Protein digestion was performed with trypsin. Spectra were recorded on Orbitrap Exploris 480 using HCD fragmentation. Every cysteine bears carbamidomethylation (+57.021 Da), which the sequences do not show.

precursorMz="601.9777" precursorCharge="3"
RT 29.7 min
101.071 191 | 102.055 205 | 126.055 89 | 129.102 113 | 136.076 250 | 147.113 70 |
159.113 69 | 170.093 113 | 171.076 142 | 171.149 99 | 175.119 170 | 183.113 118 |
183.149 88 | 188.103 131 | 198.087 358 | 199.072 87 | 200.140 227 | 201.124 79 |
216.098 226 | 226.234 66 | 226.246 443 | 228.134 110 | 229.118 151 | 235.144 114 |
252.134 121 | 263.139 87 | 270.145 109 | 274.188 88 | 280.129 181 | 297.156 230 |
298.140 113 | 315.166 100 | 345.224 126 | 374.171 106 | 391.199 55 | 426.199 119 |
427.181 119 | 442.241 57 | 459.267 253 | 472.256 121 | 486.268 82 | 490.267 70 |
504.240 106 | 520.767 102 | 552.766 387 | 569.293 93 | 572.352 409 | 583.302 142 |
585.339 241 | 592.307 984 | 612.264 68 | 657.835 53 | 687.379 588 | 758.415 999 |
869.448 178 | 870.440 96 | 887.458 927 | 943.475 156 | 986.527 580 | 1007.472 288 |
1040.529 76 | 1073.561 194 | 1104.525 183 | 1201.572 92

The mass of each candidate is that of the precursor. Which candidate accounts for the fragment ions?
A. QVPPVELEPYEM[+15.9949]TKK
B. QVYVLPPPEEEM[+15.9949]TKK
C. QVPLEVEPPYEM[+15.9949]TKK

Best fit: B
Tally of matched b and y ions: 2 for A, 10 for B and 2 for C.

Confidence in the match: high
Other candidates: QVYVLPPP[+15.9949]EEEMTKK [very low]
Interpreted peaks under the best match: 101.071 -> a_1, 102.055 -> imm. E, 129.102 -> y_1-H2O, 136.076 -> imm. Y, 147.113 -> y_1, 200.140 -> a_2, 228.134 -> b_2, 374.171 -> b_3-NH3, 391.199 -> b_3, 472.256 -> b_4-H2O, 490.267 -> b_4, 504.240 -> y_8++, 520.767 -> y_9-CH4SO++, 552.766 -> y_9++, 585.339 -> b_5-H2O, 657.835 -> y_11++, 943.475 -> y_8-CH4SO, 1007.472 -> y_8, 1040.529 -> y_9-CH4SO, 1104.525 -> y_9, 1201.572 -> y_10